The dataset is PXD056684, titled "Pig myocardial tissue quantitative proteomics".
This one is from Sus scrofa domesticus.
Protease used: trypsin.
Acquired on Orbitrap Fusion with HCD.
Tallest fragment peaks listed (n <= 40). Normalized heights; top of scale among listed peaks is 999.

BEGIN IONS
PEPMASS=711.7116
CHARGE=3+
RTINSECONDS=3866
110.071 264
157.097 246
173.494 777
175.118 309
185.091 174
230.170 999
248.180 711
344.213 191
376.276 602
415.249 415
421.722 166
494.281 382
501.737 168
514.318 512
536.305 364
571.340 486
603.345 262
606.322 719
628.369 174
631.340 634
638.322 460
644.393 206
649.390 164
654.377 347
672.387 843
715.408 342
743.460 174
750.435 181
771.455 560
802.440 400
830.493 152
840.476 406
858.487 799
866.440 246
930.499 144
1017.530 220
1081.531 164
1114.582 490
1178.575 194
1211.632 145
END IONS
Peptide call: [TMT6plex]-NAVGTVSPPSQSSGVIM[Oxidation]TR
Probability correct: 99%
Modified residues: a TMT 6/10/11-plex tag on the N-terminus and oxidation on M17; Theoretical neutral mass: 2132.1099 Da; Mass error: +1.5 ppm; Observed mass: 2132.113 Da; Order taken from the database: S10-Q11, S12-T18
Fragment ions: 230.170 intact tag; 672.387 b5; 858.487 b7; 606.322 y12-CH4SO++; 771.455 b6; 514.318 b3; 1114.582 y11-CH4SO; 571.340 b4; 638.322 y12++; 415.249 b2; 840.476 b7-H2O; 802.440 y8-CH4SO; 654.377 b5-H2O; 715.408 y7-CH4SO; 175.118 y1; 866.440 y8; 1017.530 y10-CH4SO; 644.393 a5; 1178.575 y11; 344.213 b1; 743.460 a6; 1081.531 y10; 830.493 a7; 1211.632 y12-CH4SO; 930.499 y9-CH4SO